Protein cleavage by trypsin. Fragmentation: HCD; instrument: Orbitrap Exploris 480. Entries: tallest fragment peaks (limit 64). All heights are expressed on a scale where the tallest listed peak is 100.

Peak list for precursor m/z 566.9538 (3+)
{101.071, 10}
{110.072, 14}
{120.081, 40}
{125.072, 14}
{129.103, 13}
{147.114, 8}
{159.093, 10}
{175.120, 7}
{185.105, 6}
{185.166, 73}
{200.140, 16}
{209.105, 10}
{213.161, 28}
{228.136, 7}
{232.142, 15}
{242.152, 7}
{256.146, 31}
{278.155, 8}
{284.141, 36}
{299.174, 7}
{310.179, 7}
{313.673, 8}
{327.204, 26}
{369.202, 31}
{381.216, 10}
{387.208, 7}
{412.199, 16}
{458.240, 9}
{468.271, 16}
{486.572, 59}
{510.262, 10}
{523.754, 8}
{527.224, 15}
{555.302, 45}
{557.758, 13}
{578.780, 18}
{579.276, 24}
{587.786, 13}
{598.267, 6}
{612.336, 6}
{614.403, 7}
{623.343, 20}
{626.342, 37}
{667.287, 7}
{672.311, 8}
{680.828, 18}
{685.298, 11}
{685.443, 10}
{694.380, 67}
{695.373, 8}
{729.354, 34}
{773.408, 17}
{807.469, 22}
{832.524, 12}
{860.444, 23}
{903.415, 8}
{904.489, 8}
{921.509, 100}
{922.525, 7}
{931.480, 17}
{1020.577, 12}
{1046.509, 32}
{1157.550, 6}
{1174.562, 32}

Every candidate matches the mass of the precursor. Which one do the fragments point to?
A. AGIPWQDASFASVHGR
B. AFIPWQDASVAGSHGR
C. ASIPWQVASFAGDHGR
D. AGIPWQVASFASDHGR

Final answer: A, AGIPWQDASFASVHGR. Matched b and y ions stand at 20 for A, 4 for B, 5 for C and 11 for D.

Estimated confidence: 99%
Assignments: {"175.120": "y1", "232.142": "y2", "369.202": "y3", "185.105": "y3^2", "468.271": "y4", "555.302": "y5", "278.155": "y5^2", "626.342": "y6", "313.673": "y6^2", "773.408": "y7", "387.208": "y7^2", "860.444": "y8", "931.480": "y9", "1046.509": "y10", "523.754": "y10^2", "1174.562": "y11", "587.786": "y11^2", "680.828": "y12^2", "729.354": "y13^2", "486.572": "y13^3", "242.152": "b3", "1157.550": "y11-NH3", "578.780": "y11-H2O^2", "579.276": "y11-NH3^2", "672.311": "y12-NH3^2", "101.071": "a2", "256.146": "int(PW-CO)", "284.141": "int(PW)", "412.199": "int(PWQ)", "527.224": "int(PWQD)", "598.267": "int(PWQDA)", "685.298": "int(PWQDAS)", "110.072": "Imm-H", "120.081": "Imm-F", "159.093": "Imm-W"}
Looks chimeric with: LVNIAIEAYK, charge 2, m/z 567.34; its peaks: y1 147.114, b2 213.161, y2 310.179, b3 327.204, y3 381.216, y4 510.262, y5 623.343, y6 694.380, y7 807.469, y8 921.509, y9 1020.577